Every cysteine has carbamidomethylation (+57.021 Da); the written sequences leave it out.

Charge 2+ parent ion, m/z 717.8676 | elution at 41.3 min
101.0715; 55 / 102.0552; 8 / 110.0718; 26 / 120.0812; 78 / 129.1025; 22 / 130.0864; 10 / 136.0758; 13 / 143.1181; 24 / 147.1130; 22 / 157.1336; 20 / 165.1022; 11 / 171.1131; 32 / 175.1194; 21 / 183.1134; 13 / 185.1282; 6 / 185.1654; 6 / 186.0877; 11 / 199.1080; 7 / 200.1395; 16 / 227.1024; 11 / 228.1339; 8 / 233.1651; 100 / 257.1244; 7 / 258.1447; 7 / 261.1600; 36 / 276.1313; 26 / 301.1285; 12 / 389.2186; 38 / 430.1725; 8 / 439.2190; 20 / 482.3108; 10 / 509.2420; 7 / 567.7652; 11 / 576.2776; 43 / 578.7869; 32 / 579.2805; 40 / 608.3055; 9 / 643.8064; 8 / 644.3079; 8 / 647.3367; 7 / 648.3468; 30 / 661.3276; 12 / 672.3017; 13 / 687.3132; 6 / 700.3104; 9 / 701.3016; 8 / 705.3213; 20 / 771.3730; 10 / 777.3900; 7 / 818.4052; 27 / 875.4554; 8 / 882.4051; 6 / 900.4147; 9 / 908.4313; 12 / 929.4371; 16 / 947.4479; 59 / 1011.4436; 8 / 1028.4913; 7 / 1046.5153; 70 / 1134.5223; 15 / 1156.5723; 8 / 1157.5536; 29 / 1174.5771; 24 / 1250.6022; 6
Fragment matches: 147.11 y1+ +K | 439.22 y3+ +YE | 576.28 y4+ +H | 705.32 y5+ +E | 818.41 y6+ +L | 947.45 y7+ +E | 1046.52 y8+ +V | 1174.58 y9+ +Q | 661.33 y10++ +F | 261.16 b2+ +LF | 389.22 b3+ +Q | 129.10 y1-H2O+ | 130.09 y1-NH3+ | 258.14 y2-H2O+ | 687.31 y5-H2O+ | 929.44 y7-H2O+ | 1156.57 y9-H2O+ | 1157.55 y9-NH3+ | 578.79 y9-H2O++ | 579.28 y9-NH3++ | 233.17 a2+ | 200.14 QV-CO internal | 228.13 QV internal | 301.13 HY internal | 430.17 EHY internal | 101.07 Imm-Q | 102.06 Imm-E | 110.07 Imm-H | 120.08 Imm-F | 136.08 Imm-Y
Proposed peptide: LFQVELEHYEK
Match confidence: confident
Modifications: none
Precursor error: +1.1 ppm
Intensity explained: 68%
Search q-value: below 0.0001
Protein match: Proteasome subunit beta (prcB, Q0RLT7)
Measured neutral mass: 1433.721 Da

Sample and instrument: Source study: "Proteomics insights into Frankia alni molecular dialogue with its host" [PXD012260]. The sample analysed here came from Frankia alni ACN14a. The sample: strain: ACN14a. Peptides were produced with trypsin as the protease. Instrument = Q Exactive.